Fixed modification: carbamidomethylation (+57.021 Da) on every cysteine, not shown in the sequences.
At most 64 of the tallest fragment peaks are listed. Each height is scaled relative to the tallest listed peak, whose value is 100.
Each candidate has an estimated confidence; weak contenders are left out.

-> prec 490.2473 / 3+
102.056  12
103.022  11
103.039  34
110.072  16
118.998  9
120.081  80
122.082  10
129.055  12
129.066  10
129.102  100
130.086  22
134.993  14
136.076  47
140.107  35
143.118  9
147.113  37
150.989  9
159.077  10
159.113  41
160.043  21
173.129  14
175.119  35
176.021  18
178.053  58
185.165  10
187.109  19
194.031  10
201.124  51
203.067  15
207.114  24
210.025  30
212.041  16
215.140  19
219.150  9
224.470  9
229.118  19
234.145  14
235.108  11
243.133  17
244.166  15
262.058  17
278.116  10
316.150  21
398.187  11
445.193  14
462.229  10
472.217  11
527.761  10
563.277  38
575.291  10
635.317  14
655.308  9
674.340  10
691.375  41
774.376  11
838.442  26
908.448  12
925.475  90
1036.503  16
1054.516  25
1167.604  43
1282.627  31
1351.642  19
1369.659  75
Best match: VSDLESFKTNNSK (confidence 0.99)
Modified residues: none | Chemical formula: C62H101N17O24 | Mass error: -0.3 ppm | Matched intensity: 63% | Cleavages seen: 11 of 12 | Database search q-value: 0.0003 | Protein match: Alpha-1,3/1,6-mannosyltransferase ALG2 (ALG2, P43636) | Organism: Saccharomyces cerevisiae | Neutral mass: 1467.720 Da | Order not fixed by the main ion series: none
Fragment assignments:
102.056  12 immonium E
103.022  11 unknown
103.039  34 unknown
110.072  16 unknown
118.998  9 unknown
120.081  80 immonium F
122.082  10 unknown
129.055  12 unknown
129.066  10 unknown
129.102  100 y(1)-H2O
130.086  22 y(1)-NH3
134.993  14 unknown
136.076  47 unknown
140.107  35 unknown
143.118  9 unknown
147.113  37 y(1)
150.989  9 unknown
159.077  10 unknown
159.113  41 a(2)
160.043  21 unknown
173.129  14 unknown
175.119  35 unknown
176.021  18 unknown
178.053  58 unknown
185.165  10 unknown
187.109  19 b(2)
194.031  10 unknown
201.124  51 internal DL-CO
203.067  15 internal SD
207.114  24 internal SF-CO
210.025  30 unknown
212.041  16 unknown
215.140  19 internal LE-CO
219.150  9 unknown
224.470  9 unknown
229.118  19 internal DL
234.145  14 y(2)
235.108  11 internal SF
243.133  17 internal LE
244.166  15 unknown
262.058  17 unknown
278.116  10 unknown
316.150  21 internal SDL
398.187  11 unknown
445.193  14 internal SDLE
462.229  10 y(4)
472.217  11 unknown
527.761  10 y(9)^2+
563.277  38 y(5)
575.291  10 unknown
635.317  14 unknown
655.308  9 unknown
674.340  10 y(6)-NH3
691.375  41 y(6)
774.376  11 unknown
838.442  26 y(7)
908.448  12 y(8)-NH3
925.475  90 y(8)
1036.503  16 y(9)-H2O
1054.516  25 y(9)
1167.604  43 y(10)
1282.627  31 y(11)
1351.642  19 y(12)-H2O
1369.659  75 y(12)

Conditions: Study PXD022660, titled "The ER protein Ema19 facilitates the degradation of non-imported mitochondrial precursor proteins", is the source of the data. The study covers Chlamydomonas reinhardtii and Saccharomyces cerevisiae. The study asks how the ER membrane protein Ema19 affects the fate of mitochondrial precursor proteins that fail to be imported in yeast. Sample details: material: cell lysate; medium: full medium with 2% glucose; extract: GFP-Trap co-immunoprecipitation, on-bead tryptic digest. The proteins had been digested by trypsin. MS/MS acquired on Q Exactive HF. Fragments with a clear isotope pattern were recalculated as singly charged ions.